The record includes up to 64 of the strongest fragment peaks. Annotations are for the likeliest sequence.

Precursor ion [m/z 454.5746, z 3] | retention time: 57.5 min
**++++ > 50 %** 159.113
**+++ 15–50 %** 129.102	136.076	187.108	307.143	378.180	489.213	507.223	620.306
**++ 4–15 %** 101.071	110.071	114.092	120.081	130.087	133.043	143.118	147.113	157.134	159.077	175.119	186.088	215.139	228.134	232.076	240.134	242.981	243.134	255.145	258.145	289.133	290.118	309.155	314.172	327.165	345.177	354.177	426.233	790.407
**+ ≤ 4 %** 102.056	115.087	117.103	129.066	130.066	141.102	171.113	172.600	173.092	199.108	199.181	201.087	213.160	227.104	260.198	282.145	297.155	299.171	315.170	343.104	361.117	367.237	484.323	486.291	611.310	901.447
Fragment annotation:
147.11	y1 +K
307.14	y2 +C[Carbamidomethyl]
378.18	y3 +A
507.22	y4 +E
620.31	y5 +I
790.41	y7 +GL
187.11	b2 +SV
258.15	b3 +A
345.18	b4 +S
129.10	y1-H2O
130.09	y1-NH3
289.13	y2-H2O
290.12	y2-NH3
489.21	y4-H2O
901.45	y8-NH3
240.13	b3-H2O
327.17	b4-H2O
426.23	b5-H2O
611.31	b7-H2O
159.11	a2
143.12	internal VA-CO
159.08	internal AS
171.11	internal VA
173.09	internal EA-CO
186.09	internal QG
201.09	internal EA
215.14	internal IE-CO
228.13	internal VQ
232.08	internal AC[Carbamidomethyl]
243.13	internal IE
299.17	internal QGL
314.17	internal IEA
343.10	internal EAC[Carbamidomethyl]-H2O
361.12	internal EAC[Carbamidomethyl]
101.07	imm(Q)
102.06	imm(E)
133.04	imm(C(cam))
Plausible peptides:
1. SVASVQGLIEAC[Carbamidomethyl]K [very high, 99%]
Mods: carbamidomethylation on C12; Calculated monoisotopic mass: 1360.7021 Da; Backbone bonds with an ion: 9 of 12; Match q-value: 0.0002; Measured neutral mass: 1360.702 Da; Order not fixed by the main ion series: S1-V2, V5-Q6, G7-L8

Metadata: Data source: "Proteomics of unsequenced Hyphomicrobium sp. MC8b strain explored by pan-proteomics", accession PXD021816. The sample was sourced from Hyphomicrobium sp. MC8b. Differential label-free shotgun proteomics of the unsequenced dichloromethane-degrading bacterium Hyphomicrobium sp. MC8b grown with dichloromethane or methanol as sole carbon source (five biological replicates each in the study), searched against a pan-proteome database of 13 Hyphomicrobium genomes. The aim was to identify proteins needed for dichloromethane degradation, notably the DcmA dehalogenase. Peptides were produced with trypsin as the protease. Measured on Q Exactive HF.